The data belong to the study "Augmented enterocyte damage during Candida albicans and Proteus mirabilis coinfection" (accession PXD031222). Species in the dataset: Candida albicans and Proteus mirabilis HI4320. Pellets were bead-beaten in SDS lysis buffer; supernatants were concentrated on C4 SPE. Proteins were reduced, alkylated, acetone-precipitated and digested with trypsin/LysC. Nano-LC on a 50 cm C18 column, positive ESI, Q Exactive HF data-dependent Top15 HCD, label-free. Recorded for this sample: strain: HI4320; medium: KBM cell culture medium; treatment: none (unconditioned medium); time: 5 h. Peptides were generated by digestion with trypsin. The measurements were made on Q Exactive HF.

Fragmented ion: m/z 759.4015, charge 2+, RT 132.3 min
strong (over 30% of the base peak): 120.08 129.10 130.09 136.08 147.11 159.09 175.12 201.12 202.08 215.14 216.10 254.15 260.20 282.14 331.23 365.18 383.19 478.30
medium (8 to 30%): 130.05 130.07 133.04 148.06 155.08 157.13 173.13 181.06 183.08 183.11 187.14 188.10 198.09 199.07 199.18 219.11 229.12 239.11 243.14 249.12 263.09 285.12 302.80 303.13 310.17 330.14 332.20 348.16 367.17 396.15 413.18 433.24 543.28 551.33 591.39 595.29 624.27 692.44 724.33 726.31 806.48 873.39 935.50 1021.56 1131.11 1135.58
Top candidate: (pyro)-QAVTNSQNTLFAIK
ID confidence: secure, 99%
Modifications: cyclisation to pyroglutamate on the N-terminus | Elemental formula: C67H108N18O22 | Calculated monoisotopic mass: 1516.7886 Da | Precursor mass error: -0.1 ppm | Explained intensity: 67% | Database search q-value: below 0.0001 | Protein: Chaperone protein DnaK (dnaK, B4F2V5) | Location: 57-70
Fragment ions:
mz,ion
120.08,F immonium
129.10,y1-H2O
130.09,y1-NH3
147.11,y1
155.08,a2
173.13,internal VT-CO
183.08,b2
183.11,internal VT-H2O
187.14,internal TL-CO
188.10,internal TN-CO
198.09,internal TN-H2O
201.12,internal VT
202.08,internal NS
215.14,internal TL
216.10,internal TN
254.15,a3
260.20,y2
282.14,b3
285.12,internal TNS-H2O
303.13,internal TNS
330.14,internal NSQ
331.23,y3
332.20,internal LFA
365.18,b4-H2O
383.19,b4
433.24,internal TLFA
478.30,y4
591.39,y5
692.44,y6
806.48,y7
1021.56,y9